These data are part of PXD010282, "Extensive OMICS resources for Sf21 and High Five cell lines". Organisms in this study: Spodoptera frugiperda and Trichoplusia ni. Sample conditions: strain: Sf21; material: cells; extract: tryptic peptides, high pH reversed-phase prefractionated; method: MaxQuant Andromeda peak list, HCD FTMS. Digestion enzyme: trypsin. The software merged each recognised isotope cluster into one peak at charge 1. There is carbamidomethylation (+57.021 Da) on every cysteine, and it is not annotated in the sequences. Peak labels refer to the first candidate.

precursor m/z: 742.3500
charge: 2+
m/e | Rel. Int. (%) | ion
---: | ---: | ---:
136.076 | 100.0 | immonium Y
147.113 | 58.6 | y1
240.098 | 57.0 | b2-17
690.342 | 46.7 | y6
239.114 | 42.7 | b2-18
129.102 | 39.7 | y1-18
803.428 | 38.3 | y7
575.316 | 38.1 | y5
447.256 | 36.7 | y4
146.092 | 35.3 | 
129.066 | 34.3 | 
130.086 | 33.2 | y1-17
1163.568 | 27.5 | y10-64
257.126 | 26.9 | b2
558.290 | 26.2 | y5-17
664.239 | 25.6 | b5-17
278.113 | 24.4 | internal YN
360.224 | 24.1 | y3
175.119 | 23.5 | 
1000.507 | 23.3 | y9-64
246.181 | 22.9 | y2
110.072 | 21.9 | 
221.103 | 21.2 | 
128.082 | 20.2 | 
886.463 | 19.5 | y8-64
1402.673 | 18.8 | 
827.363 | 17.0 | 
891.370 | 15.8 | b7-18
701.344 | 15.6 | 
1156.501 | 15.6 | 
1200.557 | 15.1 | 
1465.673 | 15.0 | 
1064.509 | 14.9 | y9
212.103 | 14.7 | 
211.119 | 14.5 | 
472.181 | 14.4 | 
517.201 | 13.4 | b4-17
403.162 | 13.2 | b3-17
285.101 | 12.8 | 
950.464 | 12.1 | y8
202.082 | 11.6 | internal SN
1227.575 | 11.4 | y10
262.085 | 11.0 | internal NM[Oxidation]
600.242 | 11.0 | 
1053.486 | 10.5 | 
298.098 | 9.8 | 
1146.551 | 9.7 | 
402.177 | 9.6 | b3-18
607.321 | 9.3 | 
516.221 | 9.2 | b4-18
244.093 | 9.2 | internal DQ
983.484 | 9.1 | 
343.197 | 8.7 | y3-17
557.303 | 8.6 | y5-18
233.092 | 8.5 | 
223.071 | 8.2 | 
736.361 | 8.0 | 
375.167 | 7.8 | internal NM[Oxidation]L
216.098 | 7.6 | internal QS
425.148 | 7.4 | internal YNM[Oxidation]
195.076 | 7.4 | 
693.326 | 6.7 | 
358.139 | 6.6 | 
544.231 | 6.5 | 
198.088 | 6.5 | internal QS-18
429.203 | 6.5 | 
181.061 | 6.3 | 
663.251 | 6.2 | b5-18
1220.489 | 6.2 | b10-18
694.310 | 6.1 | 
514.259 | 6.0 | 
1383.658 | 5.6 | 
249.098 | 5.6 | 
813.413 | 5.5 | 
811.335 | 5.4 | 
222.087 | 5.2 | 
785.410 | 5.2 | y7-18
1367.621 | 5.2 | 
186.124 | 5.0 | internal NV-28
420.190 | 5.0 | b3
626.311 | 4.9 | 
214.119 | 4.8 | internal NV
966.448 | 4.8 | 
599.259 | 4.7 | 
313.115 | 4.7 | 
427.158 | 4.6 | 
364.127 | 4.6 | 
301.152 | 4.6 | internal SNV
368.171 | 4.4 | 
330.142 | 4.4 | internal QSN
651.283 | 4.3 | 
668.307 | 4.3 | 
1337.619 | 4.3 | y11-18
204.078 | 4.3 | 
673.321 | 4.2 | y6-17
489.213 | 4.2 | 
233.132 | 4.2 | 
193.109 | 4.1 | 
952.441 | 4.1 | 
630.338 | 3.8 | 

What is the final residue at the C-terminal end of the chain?
Lysine, symbol K.

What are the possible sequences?
QQYNM[Oxidation]LDQSNVK
P(correct): 90%

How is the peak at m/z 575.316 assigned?
The peak at m/z 575.316 comes from y5, that is, the last 5 residues (QSNVK), charge 1+.

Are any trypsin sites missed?
Zero missed sites.

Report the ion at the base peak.
That peak, m/z 136.076, is immonium Y: the immonium ion of tyrosine.